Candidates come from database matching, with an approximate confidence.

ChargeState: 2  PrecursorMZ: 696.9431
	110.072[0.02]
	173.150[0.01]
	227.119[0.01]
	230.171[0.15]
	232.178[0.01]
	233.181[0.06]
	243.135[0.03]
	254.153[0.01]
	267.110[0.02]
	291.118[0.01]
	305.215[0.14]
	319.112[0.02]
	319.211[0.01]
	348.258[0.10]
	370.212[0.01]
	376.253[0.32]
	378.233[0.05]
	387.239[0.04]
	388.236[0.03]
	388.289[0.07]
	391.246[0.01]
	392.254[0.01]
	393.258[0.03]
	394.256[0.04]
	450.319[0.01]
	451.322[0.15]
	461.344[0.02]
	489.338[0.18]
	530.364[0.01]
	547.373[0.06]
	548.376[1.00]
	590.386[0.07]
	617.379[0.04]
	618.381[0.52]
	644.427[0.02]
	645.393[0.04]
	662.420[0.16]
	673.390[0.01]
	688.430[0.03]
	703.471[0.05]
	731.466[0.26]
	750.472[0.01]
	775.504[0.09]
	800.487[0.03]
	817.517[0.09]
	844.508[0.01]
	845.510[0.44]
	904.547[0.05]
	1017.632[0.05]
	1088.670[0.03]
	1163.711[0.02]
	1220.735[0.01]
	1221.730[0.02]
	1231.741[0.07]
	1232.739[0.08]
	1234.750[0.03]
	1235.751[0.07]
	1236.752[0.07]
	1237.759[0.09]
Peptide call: (tmtpro)-AIELNPK(tmtpro)
Match confidence: 0.90
Not ruled out: (tmtpro)-ALELNPK(tmtpro) (confidence 0.05)
Mass alone cannot separate the I and L versions.
PTMs: a TMTpro tag on the N-terminus and a TMTpro tag on K7
Molecular formula: C51[13C]14H111N11[15N]4O17
Monoisotopic mass: 1391.8633 Da
Intensity explained: 74%
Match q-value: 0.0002
Observed mass: 1391.872 Da
Explained peaks under the best match: [(548.38, "y2"), (618.38, "b3"), (845.51, "b5"), (376.25, "b1"), (731.47, "b4"), (489.34, "b2"), (662.42, "y3"), (451.32, "y1"), (305.22, "tag ion"), (348.26, "a1"), (775.50, "y4"), (817.52, "a5"), (590.39, "a3"), (904.55, "y5"), (1017.63, "y6"), (703.47, "a4"), (645.39, "y3-NH3"), (688.43, "parent-NH3²⁺"), (243.14, "int IE"), (461.34, "a2"), (530.36, "y2-H2O")]

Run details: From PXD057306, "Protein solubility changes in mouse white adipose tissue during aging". The sample originates from Mus musculus. enzyme=trypsin. MS/MS on Q Exactive HF, fragmentation by HCD.